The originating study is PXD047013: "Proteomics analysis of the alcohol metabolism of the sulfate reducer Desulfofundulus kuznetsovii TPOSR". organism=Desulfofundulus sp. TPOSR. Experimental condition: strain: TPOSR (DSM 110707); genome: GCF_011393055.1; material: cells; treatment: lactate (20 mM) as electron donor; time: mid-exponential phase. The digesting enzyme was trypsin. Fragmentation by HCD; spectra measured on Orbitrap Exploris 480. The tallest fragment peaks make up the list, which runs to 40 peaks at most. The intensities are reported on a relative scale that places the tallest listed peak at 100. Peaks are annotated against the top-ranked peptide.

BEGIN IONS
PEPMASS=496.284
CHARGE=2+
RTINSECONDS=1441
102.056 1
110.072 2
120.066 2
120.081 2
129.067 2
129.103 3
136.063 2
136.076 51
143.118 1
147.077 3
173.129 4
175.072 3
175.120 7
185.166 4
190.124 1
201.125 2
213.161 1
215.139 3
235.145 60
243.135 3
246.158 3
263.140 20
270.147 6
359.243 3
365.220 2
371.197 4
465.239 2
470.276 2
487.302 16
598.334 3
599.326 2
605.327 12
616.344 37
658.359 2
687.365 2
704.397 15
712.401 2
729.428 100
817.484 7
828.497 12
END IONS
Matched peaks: y1 +R (175.120), y2 +A (246.158), y3 +L (359.243), y4 +Q (487.302), y5 +E (616.344), y6 +I (729.428), y6^2+ (365.220), y7 +V (828.497), b2 +YV (263.140), y4-NH3 (470.276), y5-H2O (598.334), y6-NH3 (712.401), a2 (235.145), internal-VI-CO (185.166), internal-VI (213.161), internal-IE-CO (215.139), internal-IE (243.135), internal-IEQ (371.197), E immonium (102.056), Y immonium (136.076)
Interpretation: YVIEQLAR (likely); alternatively YVLEQLAR (unlikely)
These differ only by I and L, which have the same mass.
Observed mass: 990.553 Da